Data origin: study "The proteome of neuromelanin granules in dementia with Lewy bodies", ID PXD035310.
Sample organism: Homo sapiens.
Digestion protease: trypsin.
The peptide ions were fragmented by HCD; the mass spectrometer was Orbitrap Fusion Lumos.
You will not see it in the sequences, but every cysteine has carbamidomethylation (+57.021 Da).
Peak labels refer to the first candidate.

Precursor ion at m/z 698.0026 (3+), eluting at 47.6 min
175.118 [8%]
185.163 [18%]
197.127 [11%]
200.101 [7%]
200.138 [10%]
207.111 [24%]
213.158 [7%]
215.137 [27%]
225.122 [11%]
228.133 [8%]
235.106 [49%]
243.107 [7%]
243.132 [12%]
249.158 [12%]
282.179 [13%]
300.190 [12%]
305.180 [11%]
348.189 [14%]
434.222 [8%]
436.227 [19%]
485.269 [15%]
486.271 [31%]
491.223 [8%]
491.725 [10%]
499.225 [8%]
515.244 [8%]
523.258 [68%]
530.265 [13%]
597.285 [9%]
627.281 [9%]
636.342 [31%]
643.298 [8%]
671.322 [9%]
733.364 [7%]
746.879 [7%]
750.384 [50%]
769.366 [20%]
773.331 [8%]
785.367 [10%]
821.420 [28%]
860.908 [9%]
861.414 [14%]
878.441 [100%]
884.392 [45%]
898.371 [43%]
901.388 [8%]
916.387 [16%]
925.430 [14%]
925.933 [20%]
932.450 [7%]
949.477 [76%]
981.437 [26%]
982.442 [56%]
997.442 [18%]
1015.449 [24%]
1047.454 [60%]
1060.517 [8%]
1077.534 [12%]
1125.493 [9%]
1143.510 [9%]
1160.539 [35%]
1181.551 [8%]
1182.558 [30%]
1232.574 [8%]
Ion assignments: y1 at 175.118 | y3 at 436.227 | y4 at 523.258 | y5 at 636.342 | y6 at 750.384 | y7 at 821.420 | y8 at 878.441 | y9 at 949.477 | y10 at 1077.534 | y16++ at 860.908 | y17++ at 925.430 | b2 at 243.132 | b8 at 916.387 | b9 at 1015.449 | b10 at 1143.510 | b15++ at 785.367 | y6-NH3 at 733.364 | y8-NH3 at 861.414 | y9-NH3 at 932.450 | y10-NH3 at 1060.517 | y10-H2O++ at 530.265 | b2-H2O at 225.122 | b8-H2O at 898.371 | b9-H2O at 997.442 | b9-H2O++ at 499.225 | b10-H2O at 1125.493 | b12-H2O++ at 627.281 | a2 at 215.137 | QA internal at 200.101 | VQ-CO internal at 200.138 | SF-CO internal at 207.111 | VQ internal at 228.133 | SF internal at 235.106 | GAN internal at 243.107 | LSF internal at 348.189 | y17++ isotope at 925.933
Likeliest peptide: ELEEKDGDVQAGANLSFNR - near certain, 99%
Share of listed intensity explained: 61%
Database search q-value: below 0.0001
Measured neutral mass: 2090.986 Da
Residues whose order the peaks leave open: E1-L2, E4-D8, F17-N18